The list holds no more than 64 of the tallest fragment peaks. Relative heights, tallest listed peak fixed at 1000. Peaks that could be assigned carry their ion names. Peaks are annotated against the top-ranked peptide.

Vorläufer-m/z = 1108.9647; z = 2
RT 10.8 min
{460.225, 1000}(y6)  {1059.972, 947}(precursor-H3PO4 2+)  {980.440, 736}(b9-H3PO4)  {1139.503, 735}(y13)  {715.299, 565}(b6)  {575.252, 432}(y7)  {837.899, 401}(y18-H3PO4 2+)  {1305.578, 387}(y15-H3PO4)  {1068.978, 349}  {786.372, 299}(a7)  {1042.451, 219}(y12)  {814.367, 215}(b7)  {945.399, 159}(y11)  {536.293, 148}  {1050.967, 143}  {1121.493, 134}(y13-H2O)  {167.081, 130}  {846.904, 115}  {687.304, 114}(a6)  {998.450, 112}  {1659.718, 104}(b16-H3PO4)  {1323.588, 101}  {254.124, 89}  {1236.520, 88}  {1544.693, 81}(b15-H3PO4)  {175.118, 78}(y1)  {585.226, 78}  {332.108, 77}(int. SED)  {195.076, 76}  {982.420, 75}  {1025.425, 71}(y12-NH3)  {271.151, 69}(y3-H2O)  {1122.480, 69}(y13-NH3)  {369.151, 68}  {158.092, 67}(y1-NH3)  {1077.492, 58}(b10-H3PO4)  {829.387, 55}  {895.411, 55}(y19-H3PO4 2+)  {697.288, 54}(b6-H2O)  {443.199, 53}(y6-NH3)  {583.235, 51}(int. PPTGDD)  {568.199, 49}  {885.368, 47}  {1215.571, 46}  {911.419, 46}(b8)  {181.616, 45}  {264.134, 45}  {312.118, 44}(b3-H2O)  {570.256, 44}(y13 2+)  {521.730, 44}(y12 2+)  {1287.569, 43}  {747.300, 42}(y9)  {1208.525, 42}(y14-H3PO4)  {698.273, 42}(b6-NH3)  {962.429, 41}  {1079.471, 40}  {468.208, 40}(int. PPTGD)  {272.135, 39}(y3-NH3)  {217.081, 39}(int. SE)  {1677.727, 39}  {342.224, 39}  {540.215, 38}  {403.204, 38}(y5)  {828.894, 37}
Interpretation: [+42.0106]-ASEDNRVPS[+79.9663]PPPTGDDGGGGGR - high
Monoisotopic mass: 2215.9131 Da; Error: +0.8 ppm; Share of listed intensity explained: 78%; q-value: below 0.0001; Protein match: Lipopolysaccharide-responsive and beige-like anchor protein (LRBA, P50851); Location: 2-23; Taxon: Homo sapiens; Neutral mass: 2215.915 Da

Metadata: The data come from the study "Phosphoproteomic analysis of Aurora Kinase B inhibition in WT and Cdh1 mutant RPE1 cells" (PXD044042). Material from Homo sapiens was analysed. Sample conditions: strain: RPE1; material: cells; tmt mix: wild type and Cdh1 mutant, barasertib and untreated. The protease used was trypsin. Peptides were fragmented with HCD and the spectra were recorded on Orbitrap Eclipse.